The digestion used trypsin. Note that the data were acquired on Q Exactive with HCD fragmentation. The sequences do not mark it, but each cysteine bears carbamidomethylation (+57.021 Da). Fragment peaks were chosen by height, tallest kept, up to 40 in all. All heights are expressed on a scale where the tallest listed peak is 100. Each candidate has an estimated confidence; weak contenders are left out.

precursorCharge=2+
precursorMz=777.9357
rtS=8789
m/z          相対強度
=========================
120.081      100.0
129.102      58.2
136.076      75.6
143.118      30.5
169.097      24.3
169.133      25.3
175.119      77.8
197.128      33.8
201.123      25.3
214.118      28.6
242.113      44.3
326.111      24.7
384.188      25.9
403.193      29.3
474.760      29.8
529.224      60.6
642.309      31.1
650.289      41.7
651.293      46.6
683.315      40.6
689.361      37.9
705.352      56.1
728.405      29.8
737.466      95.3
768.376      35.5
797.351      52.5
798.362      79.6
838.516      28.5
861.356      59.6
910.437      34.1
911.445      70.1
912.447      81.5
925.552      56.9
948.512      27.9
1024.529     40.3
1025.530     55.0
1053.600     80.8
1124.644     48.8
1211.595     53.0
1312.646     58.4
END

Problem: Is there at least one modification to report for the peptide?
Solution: No modification to report.

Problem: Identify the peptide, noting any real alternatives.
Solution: VPSFAGASTPPVIVGR (confident, 99%)

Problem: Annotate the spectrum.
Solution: 120.08: F immonium; 169.13: a2; 175.12: y1; 197.13: b2; 728.41: y15++; 737.47: y7; 838.52: y8; 925.55: y9; 1053.60: y11; 1124.64: y12